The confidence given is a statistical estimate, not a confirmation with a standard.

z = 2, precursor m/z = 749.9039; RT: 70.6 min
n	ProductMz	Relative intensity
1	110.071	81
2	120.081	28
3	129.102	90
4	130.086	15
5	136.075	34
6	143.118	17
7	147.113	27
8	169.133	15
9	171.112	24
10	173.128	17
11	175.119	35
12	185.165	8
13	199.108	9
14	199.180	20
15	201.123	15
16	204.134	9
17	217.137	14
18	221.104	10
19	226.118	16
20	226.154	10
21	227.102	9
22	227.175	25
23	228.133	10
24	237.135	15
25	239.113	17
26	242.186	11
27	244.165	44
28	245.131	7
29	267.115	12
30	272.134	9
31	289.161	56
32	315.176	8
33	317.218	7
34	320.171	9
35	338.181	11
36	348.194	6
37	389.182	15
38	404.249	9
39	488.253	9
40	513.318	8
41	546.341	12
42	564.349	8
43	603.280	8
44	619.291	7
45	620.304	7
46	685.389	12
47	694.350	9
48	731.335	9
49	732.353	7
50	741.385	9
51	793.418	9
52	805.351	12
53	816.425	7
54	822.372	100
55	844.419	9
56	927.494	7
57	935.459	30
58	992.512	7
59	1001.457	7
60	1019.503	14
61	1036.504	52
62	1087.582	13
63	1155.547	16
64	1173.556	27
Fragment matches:
175.119	y1
289.161	y2
822.372	y7
935.459	y8
1036.504	y9
1173.556	y10
227.175	b2
564.349	b5
272.134	y2-17
805.351	y7-17
1155.547	y10-18
546.341	b5-18
199.180	a2
741.385	parent-17^2
171.112	internal PT-28
199.108	internal PT
221.104	internal HT-18
237.135	internal VH
239.113	internal HT
320.171	internal VHT-18
338.181	internal VHT
110.071	immonium H
136.075	immonium Y
Top hit: LLVHTIPTGYDNR 0.99
PTMs: none
Calculated mass: 1497.7940 Da
Mass error: -0.5 ppm
Stretches of unproven order: P7-D11

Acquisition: This one is from Schistosoma mansoni. The sample: material: male head; time: adult, 45 days after mouse infection; sex: male. Digestion enzyme: trypsin.